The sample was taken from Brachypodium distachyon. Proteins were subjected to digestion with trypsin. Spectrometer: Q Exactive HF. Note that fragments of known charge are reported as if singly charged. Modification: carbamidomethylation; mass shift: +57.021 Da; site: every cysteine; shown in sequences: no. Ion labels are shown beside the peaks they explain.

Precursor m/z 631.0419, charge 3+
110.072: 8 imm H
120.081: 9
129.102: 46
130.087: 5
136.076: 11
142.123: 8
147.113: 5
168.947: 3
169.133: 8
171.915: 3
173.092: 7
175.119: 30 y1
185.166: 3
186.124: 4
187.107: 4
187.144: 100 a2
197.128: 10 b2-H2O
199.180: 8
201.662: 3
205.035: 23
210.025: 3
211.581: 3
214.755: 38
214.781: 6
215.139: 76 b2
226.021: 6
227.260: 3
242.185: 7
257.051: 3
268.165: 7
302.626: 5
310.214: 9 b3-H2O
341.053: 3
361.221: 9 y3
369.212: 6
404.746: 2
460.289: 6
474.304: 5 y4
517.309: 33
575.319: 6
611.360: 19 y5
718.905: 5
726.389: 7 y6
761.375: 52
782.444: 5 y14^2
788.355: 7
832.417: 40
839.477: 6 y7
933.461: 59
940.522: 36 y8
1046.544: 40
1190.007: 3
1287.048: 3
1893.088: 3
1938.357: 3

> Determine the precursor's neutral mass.
That works out to 1890.104 Da: (m/z − 1.00728) × 3.

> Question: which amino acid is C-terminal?
Arginine [R].

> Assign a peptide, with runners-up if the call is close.
LTLKGKNPVTLDHLSVR 0.99

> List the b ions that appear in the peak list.
b2.

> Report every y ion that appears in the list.
y1, y3, y4, y5, y6, y7, y8 and y14.